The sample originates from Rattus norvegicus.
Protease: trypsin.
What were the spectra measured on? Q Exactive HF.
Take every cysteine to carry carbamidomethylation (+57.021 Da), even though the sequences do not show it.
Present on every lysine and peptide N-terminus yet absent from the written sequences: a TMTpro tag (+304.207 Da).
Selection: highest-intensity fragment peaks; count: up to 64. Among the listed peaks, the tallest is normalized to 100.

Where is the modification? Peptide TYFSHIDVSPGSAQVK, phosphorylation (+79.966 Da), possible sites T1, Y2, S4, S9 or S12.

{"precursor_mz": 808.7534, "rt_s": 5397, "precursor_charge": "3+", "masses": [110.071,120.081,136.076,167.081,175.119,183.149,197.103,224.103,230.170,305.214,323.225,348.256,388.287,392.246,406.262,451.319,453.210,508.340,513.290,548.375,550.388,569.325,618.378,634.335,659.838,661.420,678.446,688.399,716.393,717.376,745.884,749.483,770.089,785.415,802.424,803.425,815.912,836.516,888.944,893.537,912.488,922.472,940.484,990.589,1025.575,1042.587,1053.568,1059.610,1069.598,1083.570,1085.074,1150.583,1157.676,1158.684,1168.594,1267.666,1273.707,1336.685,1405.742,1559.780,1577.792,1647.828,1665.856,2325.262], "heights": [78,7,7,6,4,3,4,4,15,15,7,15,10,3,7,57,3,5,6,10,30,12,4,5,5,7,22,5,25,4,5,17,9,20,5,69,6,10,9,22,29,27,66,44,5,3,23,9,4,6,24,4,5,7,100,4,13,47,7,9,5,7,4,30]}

The site is S9: TYFSHIDVS[+79.9663]PGSAQVK. The ions y5 at 836.516, y6 at 893.537 and y7 at 990.589 fit S9 and not S12. Judged by b4 at 803.425, b5 at 940.484 and b7 at 1168.594, the fit is to S9 and not to S4. Take b4 at 803.425, b5 at 940.484 and b7 at 1168.594: this evidence fits S9 and not Y2.

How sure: very high
Marked peaks: 110.071 imm H, 120.081 imm F, 136.076 imm Y, 305.214 whole tag, 406.262 b1, 451.319 y1, 453.210 internal SHID, 550.388 y2, 569.325 b2, 634.335 b8(2+), 661.420 y3-17, 678.446 y3, 688.399 a3, 716.393 b3, 717.376 b10-98(2+), 745.884 b11-98(2+), 749.483 y4, 785.415 b4-18, 803.425 b4, 836.516 y5, 888.944 b14-98(2+), 893.537 y6, 912.488 a5, 922.472 b5-18, 940.484 b5, 990.589 y7, 1025.575 a6, 1053.568 b6, 1059.610 y8-98, 1150.583 b7-18, 1158.684 y9-98, 1168.594 b7, 1267.666 b8, 1273.707 y10-98, 1336.685 b9-98, 1577.792 b12-98